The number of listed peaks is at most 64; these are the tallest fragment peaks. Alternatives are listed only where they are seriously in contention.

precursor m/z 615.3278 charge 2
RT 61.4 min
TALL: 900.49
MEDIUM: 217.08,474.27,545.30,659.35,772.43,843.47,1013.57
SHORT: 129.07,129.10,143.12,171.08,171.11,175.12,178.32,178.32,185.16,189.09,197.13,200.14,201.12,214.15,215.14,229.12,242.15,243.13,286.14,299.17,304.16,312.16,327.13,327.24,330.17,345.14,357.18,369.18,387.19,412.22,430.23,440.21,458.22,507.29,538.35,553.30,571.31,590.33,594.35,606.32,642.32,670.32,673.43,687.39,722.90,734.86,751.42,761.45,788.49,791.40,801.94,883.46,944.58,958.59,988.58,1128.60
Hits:
1) TDIGAINAGLER - near certain
Formula: C51H88N16O19
Theoretical neutral mass: 1228.6412 Da
Bond coverage: 10 of 11
Precursor neutral mass: 1228.641 Da
Order taken from the database: G9-L10
Identified fragments: y1 (175.12) | y2 (304.16) | y4 (474.27) | y5 (545.30) | y6 (659.35) | y7 (772.43) | y8 (843.47) | y9 (900.49) | y10 (1013.57) | y10^2+ (507.29) | y11 (1128.60) | b2 (217.08) | b3 (330.17) | b4 (387.19) | b5 (458.22) | b6 (571.31) | y6-NH3 (642.32) | y9-NH3 (883.46) | b3-H2O (312.16) | b4-H2O (369.18) | b5-H2O (440.21) | b6-H2O (553.30) | a2 (189.09) | a5 (430.23) | p-H2O^2+ (606.32) | int. GA (129.07) | int. IG-CO (143.12) | int. IG (171.11) | int. DI-CO (201.12) | int. LE-CO (215.14) | int. DI (229.12) | int. IGA (242.15) | int. LE (243.13) | int. DIG (286.14) | int. AIN (299.17) | int. DIGA (357.18)

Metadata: Proteins were proteolysed with trypsin. The method of fragmentation was HCD.